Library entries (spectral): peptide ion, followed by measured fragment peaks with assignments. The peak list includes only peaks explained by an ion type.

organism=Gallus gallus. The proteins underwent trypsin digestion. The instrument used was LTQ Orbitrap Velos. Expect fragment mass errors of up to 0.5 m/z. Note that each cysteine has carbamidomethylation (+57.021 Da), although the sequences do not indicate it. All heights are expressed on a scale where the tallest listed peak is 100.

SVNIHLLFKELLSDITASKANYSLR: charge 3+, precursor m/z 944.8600
551.4 [11] "b5"
652.3 [28] "y5"
664.6 [27] "b6"
713.7 [12] "y13²⁺"
723.3 [49] "y6"
724.3 [12] "y6+i"
777.4 [27] "b7"
778.4 [13] "b7+i"
805.6 [33] "b14²⁺"
807.5 [39] "y21³⁺"
851.5 [22] "y7"
883.1 [40] "y23³⁺"
891.0 [24] "y16²⁺"
903.6 [15] "b16-H2O²⁺"
920.6 [10] "y8-H2O"
991.5 [11] "b18²⁺ or y9-H2O"
1009.6 [27] "y9"
1010.5 [12] "y9+i"
1028.6 [44] "y18²⁺"
1035.6 [9] "b9-NH3"
1055.8 [11] "b19²⁺"
1085.2 [26] "y19²⁺"
1110.7 [51] "y10"
1111.6 [35] "y10+i"
1141.9 [63] "y20²⁺"
1210.5 [100] "y21²⁺"
1267.2 [10] "y22²⁺"
1425.8 [14] "y13"
1426.9 [14] "y13+i"
Reliability: high

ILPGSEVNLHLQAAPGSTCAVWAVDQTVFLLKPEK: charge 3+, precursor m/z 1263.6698
874.6 [28] "y7"
1173.8 [95] "b11"
1202.8 [43] "y10"
1203.8 [24] "y10+i"
1317.8 [69] "y11"
1318.9 [37] "y11+i"
1365.6 [54] "y25²⁺"
1372.7 [36] "b13"
1373.9 [29] "b13+i"
1416.9 [58] "y12"
1418.0 [32] "y12+i"
1434.2 [72] "y26²⁺"
1443.9 [100] "b14"
1444.9 [63] "b14+i"
1487.9 [52] "y13"
1488.9 [42] "y13+i"
1597.9 [25] "b16"
1674.0 [48] "y14"
1675.1 [54] "y14+i"
Reliability: high

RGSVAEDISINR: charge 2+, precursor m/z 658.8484
214.2 [7] "b2"
454.5 [8] "b5-NH3"
584.5 [8] "y5-H2O"
585.4 [26] "y5-NH3"
586.5 [10] "y5-NH3+i"
600.4 [17] "b6"
602.5 [96] "y5"
603.5 [17] "y5+i"
698.5 [36] "b7-NH3"
699.6 [18] "b7-NH3+i"
715.4 [100] "b7"
716.6 [32] "b7+i"
828.6 [14] "b8"
898.6 [12] "b9-NH3"
1028.8 [17] "b10"
1142.7 [15] "b11"
1160.9 [12] "y11"
Reliability: high